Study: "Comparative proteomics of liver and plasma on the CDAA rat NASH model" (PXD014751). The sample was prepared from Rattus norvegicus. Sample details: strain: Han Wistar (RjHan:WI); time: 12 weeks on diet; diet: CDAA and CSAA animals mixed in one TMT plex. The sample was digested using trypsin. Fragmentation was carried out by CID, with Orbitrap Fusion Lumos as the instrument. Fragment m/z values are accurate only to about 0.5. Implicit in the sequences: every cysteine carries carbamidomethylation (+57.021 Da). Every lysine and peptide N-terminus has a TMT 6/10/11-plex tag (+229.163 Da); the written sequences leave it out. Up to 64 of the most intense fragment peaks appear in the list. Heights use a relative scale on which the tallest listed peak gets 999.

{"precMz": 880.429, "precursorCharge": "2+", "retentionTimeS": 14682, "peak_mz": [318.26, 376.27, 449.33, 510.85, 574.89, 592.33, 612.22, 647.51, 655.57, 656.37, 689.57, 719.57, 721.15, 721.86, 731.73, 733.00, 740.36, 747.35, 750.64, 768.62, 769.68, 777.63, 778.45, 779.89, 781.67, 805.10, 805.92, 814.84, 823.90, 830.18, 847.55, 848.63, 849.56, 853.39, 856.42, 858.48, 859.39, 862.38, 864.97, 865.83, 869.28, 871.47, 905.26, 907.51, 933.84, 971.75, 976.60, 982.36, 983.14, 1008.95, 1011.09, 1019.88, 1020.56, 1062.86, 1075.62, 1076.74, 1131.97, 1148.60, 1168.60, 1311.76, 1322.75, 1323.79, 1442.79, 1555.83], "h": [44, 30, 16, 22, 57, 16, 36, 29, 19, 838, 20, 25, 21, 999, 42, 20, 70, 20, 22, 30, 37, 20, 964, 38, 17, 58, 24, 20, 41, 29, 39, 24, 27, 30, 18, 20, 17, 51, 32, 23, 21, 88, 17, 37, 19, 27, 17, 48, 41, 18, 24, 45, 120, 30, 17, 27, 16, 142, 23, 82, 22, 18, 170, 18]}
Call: NFTGEEIQYMLW [0.99]
Modified residues: only the fixed ones
Formula: C79[13C]4H119N16[15N]O23S
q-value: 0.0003
Protein: Ornithine transcarbamylase, mitochondrial (Otc, P00481)
Peptide ends: one end was not made by the enzyme
Stretches of unproven order: N1-T3, G4-E5
Ion assignments: 318.26: y2, 449.33: y3, 592.33: b3, 612.22: y4, 740.36: y5, 778.45: b5, 853.39: y6, 871.47: precursor-H2O^2, 907.51: b6, 1020.56: b7, 1148.60: b8, 1168.60: y9, 1311.76: b9, 1442.79: b10, 1555.83: b11